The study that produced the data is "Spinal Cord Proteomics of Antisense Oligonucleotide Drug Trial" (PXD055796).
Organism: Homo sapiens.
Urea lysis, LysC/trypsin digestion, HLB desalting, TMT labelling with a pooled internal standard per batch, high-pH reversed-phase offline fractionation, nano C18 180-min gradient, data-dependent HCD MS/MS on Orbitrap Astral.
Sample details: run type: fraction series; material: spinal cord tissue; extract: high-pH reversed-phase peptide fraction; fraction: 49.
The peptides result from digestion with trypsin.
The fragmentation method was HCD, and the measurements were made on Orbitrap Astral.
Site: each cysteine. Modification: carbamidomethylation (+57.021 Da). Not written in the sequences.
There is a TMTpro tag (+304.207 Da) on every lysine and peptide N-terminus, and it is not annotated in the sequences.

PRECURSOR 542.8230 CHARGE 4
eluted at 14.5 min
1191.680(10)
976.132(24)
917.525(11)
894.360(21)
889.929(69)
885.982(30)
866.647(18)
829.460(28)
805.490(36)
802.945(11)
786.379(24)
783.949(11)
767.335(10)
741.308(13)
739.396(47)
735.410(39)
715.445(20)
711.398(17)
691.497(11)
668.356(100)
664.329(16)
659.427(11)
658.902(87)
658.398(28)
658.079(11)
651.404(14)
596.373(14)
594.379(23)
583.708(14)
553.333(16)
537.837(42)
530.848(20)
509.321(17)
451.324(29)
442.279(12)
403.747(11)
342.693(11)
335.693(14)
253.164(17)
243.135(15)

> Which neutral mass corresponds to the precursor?
2167.263 Da, where the mass equals 4 times (m/z − 1.00728).

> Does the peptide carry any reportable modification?
No.

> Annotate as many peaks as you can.
243.135,LE internal
253.164,y2-NH3(2+)
451.324,y1
537.837,y6(2+)
553.333,b2
594.379,y7(2+)
658.902,y8(2+)
668.356,b3
711.398,a4
715.445,y9(2+)
739.396,b4
805.490,y4

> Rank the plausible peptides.
FTDALELLRPWAK [0.99]

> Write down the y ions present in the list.
y1, y4, y6, y7, y8 and y9.

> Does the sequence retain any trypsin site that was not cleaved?
No, none.